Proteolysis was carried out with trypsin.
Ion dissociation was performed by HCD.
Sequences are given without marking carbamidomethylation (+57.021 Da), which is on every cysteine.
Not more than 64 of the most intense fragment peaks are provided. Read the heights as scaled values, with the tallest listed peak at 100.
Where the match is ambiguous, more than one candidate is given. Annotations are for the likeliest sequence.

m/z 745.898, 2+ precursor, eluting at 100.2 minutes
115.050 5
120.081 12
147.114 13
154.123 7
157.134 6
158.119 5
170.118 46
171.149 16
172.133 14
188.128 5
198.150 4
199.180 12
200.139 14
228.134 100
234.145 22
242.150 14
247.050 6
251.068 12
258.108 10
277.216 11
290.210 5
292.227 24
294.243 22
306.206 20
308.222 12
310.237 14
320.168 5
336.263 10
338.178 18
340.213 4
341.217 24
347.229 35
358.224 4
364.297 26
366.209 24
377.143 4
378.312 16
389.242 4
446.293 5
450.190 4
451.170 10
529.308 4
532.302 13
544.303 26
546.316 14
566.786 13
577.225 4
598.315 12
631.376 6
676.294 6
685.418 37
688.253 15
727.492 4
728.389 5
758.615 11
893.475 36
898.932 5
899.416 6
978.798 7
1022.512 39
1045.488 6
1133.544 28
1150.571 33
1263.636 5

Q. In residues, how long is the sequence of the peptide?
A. The peptide has 13 residues.

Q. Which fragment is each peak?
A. {"y1": 147.114, "y2": 234.145, "y3": 347.229, "y4": 446.293, "y6": 631.376, "y8": 893.475, "y9": 1022.512, "y10": 1150.571, "y11": 1263.636, "b1": 115.050, "b2": 228.134, "b3": 341.217, "b5": 598.315, "b9": 1045.488, "y7-H2O": 728.389, "y10-NH3": 1133.544, "y10-H2O 2+": 566.786, "a2": 200.139, "internal-LQ": 242.150, "internal-QE": 258.108, "internal-FDN": 377.143, "immonium F": 120.081}

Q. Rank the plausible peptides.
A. (carb)-ALLQEFDNAVLSK
Confidence: high

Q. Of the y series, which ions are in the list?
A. y1, y2, y3, y4, y6, y8, y9, y10 and y11.

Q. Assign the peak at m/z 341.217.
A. m/z 341.217 is identified as b3, representing the first 3 residues (ALL), charge 1+.

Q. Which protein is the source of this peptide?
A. Kinesin-like protein KIF23 (KIF23, Q02241), residues 524 to 536.

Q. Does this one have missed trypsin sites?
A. None.